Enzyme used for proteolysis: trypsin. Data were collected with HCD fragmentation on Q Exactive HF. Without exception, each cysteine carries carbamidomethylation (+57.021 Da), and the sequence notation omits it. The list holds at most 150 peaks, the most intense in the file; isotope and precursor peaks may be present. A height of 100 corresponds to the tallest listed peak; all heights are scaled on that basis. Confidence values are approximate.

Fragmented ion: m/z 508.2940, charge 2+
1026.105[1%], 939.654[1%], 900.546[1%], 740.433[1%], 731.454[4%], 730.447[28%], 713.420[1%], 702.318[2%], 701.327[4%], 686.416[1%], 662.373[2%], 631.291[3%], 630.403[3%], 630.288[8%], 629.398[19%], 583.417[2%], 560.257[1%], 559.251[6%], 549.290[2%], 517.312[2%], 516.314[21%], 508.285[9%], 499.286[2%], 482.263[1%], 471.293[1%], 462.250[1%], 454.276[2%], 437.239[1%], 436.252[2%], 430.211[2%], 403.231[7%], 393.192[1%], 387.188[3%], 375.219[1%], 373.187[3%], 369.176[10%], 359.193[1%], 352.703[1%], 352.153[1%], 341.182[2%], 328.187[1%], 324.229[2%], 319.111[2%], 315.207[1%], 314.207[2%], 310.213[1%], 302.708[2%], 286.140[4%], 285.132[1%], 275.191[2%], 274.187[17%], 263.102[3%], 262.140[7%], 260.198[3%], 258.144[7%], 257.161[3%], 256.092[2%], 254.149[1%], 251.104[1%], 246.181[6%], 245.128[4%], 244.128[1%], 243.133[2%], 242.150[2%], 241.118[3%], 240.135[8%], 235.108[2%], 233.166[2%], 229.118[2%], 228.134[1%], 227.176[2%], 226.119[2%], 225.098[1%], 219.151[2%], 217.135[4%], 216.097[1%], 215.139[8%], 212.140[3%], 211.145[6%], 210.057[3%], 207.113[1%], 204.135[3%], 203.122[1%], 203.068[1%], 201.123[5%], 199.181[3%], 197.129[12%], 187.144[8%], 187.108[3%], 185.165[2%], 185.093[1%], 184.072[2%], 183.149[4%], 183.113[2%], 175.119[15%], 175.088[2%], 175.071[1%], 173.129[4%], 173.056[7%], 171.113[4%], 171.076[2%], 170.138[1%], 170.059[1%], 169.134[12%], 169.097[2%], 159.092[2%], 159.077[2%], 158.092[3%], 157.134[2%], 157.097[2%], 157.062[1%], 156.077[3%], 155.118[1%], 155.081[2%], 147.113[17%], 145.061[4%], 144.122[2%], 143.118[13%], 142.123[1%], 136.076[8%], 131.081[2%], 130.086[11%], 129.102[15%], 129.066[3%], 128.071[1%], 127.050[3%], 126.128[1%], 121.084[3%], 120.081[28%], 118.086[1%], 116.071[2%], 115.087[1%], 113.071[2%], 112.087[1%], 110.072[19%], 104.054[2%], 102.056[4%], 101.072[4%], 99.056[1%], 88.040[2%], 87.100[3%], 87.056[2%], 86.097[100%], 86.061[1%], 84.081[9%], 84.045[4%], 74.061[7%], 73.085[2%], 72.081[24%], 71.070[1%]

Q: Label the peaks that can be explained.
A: 175.119 = y(1), 274.187 = y(2), 403.231 = y(3), 516.314 = y(4), 629.398 = y(5), 730.447 = y(6), 900.546 = y(8), 173.056 = b(2), 286.140 = b(3), 387.188 = b(4), 158.092 = y(1)-NH3, 257.161 = y(2)-NH3, 713.420 = y(6)-NH3, 369.176 = b(4)-H2O, 482.263 = b(5)-H2O, 88.040 = a(1), 145.061 = a(2), 258.144 = a(3), 359.193 = a(4), 499.286 = p-H2O 2+, 143.118 = internal GL-CO, 171.113 = internal GL, 187.144 = internal LT-CO, 197.129 = internal LT-H2O, 199.181 = internal LI-CO, 201.123 = internal EV-CO, 215.139 = internal LT, 227.176 = internal LI, 229.118 = internal EV, 243.133 = internal IE, 72.081 = immonium V, 74.061 = immonium T, 84.045 = immonium E-H2O, 86.097 = immonium L/I, 102.056 = immonium E, 112.087 = immonium R-NH3, 73.085 = immonium V isotope, 87.100 = immonium L/I isotope, 144.122 = internal GL-CO isotope, 275.191 = y(2) isotope, 517.312 = y(4) isotope, 630.403 = y(5) isotope, 731.454 = y(6) isotope

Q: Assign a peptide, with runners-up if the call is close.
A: N(deam)GLTLIEVR - confident, 98%